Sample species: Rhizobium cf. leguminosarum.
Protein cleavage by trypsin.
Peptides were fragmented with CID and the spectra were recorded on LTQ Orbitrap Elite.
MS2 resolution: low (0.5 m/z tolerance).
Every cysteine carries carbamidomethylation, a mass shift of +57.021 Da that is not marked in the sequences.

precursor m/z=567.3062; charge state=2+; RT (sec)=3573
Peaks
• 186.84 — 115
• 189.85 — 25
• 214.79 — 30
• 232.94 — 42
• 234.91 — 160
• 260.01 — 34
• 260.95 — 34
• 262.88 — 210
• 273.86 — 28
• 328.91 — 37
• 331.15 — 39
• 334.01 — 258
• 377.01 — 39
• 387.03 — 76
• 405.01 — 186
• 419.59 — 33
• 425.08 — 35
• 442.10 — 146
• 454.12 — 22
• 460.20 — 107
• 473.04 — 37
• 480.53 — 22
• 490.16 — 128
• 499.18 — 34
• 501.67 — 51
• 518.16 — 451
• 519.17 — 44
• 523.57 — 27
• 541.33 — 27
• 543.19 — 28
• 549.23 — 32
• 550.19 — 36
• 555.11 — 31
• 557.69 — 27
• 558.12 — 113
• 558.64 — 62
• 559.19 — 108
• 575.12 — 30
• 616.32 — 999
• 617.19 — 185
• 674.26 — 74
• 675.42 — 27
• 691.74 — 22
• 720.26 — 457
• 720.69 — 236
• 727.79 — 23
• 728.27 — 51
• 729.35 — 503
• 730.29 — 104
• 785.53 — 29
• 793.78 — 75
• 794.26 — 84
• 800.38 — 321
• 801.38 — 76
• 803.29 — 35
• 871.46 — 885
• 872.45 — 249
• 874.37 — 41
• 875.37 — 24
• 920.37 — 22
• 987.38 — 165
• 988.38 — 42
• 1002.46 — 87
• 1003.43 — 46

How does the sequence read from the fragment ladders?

A precursor at m/z 567.3062 with charge 2+ means a neutral mass of 1132.598 Da.

y-ion series, C-terminus onward, starting at 19.018 (water plus a proton):
y2 260.01: +240.99 = tentatively K/Q + L/I, order unknown
y3 331.15: +71.14 = A
y4 460.20: +129.05 = E
y(n) 616.32: +156.12 = tentatively R, or G + V, order unknown
y(n) 729.35: +113.03 = L/I
y(n) 800.38: +71.03 = A
y(n) 871.46: +71.08 = A
y(n) 1002.46: +131.00 = M
Last y ion to MH+: 131.15 = M

b series, N-terminal residue first, counted from a proton (1.007):
b2 262.88: +261.87 = tentatively D + F, or D + M(+15.99), or M + M, or V + Y, order unknown
b3 334.01: +71.13 = A
b4 405.01: +71.00 = A
b5 518.16: +113.15 = L/I
b6 575.12: +56.96 = G
b7 674.26: +99.14 = V
b8 803.29: +129.03 = E
b9 874.37: +71.08 = A
b10 987.38: +113.01 = L/I
(MH+ - H2O) less the final b ion: 128.21 = K/Q

We match the spectrum to MMAALGVEAIK, calculated mass 1132.598 Da. Caveat: nothing in these steps tells L from I or K from Q.

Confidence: firm, 99%
Assignments:
| m/z | ion |
|---|---|
| 234.91 | a2 |
| 260.01 | y2 |
| 262.88 | b2 |
| 331.15 | y3 |
| 334.01 | b3 |
| 377.01 | a4 |
| 387.03 | b4-18 |
| 405.01 | b4 |
| 442.10 | y4-18 |
| 460.20 | y4 |
| 490.16 | a5 |
| 501.67 | y10^2+ |
| 518.16 | b5 |
| 519.17 | b5 M+1 |
| 541.33 | y5-18 |
| 558.12 | precursor-18^2+ |
| 575.12 | b6 |
| 616.32 | y6 |
| 617.19 | y6 M+1 |
| 674.26 | b7 |
| 675.42 | b7 M+1 |
| 729.35 | y7 |
| 730.29 | y7 M+1 |
| 800.38 | y8 |
| 801.38 | y8 M+1 |
| 803.29 | b8 |
| 871.46 | y9 |
| 872.45 | y9 M+1 |
| 874.37 | b9 |
| 875.37 | b9 M+1 |
| 987.38 | b10 |
| 988.38 | b10 M+1 |
| 1002.46 | y10 |
| 1003.43 | y10 M+1 |